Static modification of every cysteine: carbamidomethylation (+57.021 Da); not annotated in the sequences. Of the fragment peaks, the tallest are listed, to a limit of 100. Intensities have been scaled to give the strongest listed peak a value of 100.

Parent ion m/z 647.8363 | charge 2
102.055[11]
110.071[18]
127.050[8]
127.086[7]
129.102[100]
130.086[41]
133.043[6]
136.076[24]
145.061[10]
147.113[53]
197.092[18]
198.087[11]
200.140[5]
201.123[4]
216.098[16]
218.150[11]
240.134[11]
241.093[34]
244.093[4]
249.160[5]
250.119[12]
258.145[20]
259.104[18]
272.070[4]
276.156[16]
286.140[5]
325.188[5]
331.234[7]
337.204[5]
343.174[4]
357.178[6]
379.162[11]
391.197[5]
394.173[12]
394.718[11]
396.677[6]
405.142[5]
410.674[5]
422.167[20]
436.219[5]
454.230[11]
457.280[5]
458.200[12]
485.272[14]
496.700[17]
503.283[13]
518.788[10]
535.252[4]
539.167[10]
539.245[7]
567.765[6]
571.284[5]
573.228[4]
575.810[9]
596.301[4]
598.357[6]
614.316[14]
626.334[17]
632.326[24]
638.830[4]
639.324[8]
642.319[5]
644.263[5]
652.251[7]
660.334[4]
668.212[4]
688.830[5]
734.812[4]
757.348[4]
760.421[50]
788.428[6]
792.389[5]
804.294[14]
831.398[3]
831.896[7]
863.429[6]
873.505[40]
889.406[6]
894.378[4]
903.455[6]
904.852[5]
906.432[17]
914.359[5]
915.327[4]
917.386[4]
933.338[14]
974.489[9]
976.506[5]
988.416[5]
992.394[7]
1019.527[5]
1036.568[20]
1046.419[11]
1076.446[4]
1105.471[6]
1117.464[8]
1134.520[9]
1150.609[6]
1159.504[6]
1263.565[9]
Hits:
  [Acetyl]-TN[Deamidated]YLKENIEK (confidence 90%)
Modifications: acetylation on the N-terminus and deamidation on N2; Backbone bonds with an ion: 7 of 9; Order not fixed by the main ion series: T1-N2, N7-I8
Interpreted peaks:
E immonium 102.055
y1-H2O 129.102
y1-NH3 130.086
Y immonium 136.076
y1 147.113
y2-H2O 258.145
y2 276.156
internal-ENI 357.178
y4-H2O 485.272
y4 503.283
y8++ 518.788
y5-H2O 614.316
y5 632.326
precursor-H2O++ 638.830
precursor-NH3++ 639.324
y6 760.421
y7 873.505
y8 1036.568

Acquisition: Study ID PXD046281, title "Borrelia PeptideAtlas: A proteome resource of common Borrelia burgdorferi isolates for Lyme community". The biological material was derived from Borreliella burgdorferi. Sample details: run type: fraction series; strain: B31-5A4; extract: total proteome, high pH reversed-phase fractionation; fraction: fraction 9.